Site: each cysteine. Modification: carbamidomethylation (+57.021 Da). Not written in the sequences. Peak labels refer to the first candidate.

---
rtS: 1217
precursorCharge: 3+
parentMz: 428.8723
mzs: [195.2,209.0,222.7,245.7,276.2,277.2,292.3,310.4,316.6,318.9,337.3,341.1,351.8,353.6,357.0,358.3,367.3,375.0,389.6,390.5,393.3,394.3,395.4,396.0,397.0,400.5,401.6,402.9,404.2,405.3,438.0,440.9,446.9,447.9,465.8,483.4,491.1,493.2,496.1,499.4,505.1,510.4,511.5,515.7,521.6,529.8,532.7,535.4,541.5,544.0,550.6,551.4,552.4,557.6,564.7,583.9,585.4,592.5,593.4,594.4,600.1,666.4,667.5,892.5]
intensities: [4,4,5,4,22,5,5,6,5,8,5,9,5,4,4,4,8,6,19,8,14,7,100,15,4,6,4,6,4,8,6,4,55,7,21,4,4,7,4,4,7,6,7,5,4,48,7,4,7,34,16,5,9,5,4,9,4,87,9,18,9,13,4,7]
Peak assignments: y10 3+ = 395.4, y10 2+ = 592.5, y7 2+ = 446.9, y9 2+ = 544.0, y2 = 276.2, b4 = 393.3, y5 = 666.4, y4 = 552.4, y3 = 405.3, b7 2+ = 367.3, y7 = 892.5, b6 2+ = 310.4, y5 isotope = 667.5, b5 2+ = 245.7, b8 2+ = 440.9
Best hit: TPGHPENFETR - 99%
Bond coverage: 8 of 10
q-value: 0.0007
Measured neutral mass: 1283.595 Da
Stretches of unproven order: G3-H4, T10-R11

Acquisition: Organism: Euglena gracilis. Sample details: strain: Z1; medium: Hutner's medium; material: flagellar fraction. Cleavage enzyme: trypsin. Acquisition details: instrument LTQ Orbitrap Velos, fragmentation CID. The fragment scans are low resolution (about ±0.5 m/z).